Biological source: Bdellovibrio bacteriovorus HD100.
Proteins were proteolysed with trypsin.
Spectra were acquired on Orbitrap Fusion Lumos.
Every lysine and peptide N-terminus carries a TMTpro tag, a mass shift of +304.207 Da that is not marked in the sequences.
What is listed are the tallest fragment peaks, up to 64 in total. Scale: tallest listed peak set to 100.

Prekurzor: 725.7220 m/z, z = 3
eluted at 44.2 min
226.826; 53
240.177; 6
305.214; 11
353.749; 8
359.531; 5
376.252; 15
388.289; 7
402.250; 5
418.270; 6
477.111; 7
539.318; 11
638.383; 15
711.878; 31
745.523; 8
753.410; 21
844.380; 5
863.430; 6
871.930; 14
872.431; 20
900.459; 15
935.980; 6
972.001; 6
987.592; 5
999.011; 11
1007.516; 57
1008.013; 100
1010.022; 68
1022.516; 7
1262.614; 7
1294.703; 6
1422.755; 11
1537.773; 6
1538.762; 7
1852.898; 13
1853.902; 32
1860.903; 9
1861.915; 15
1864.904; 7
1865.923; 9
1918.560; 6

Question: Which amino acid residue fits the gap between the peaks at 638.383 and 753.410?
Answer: A residue mass of 115.027, that of aspartate (D), matches the observed gap of 115.027.

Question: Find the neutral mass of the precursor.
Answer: Take the m/z, subtract 1.00728, multiply what remains by 3, and you get 2174.144 Da.

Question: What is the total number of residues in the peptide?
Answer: Length: 13 residues.

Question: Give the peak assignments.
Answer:
| m/z | ion |
|---|---|
| 353.749 | y3 2+ |
| 418.270 | y4 2+ |
| 1422.755 | y9 |
| 711.878 | y9 2+ |
| 1537.773 | y10 |
| 900.459 | y12 2+ |
| 376.252 | b1 |
| 539.318 | b2 |
| 638.383 | b3 |
| 753.410 | b4 |
| 305.214 | tag ion |

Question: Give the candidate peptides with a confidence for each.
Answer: AYVDSQNEEEVRK
Reliability: 0.99

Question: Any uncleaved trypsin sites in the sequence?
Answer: Yes; the enzyme missed 1, after R12.

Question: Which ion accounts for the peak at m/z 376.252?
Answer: Ion b1 is the peak at m/z 376.252: the first residue (A), charge 1+.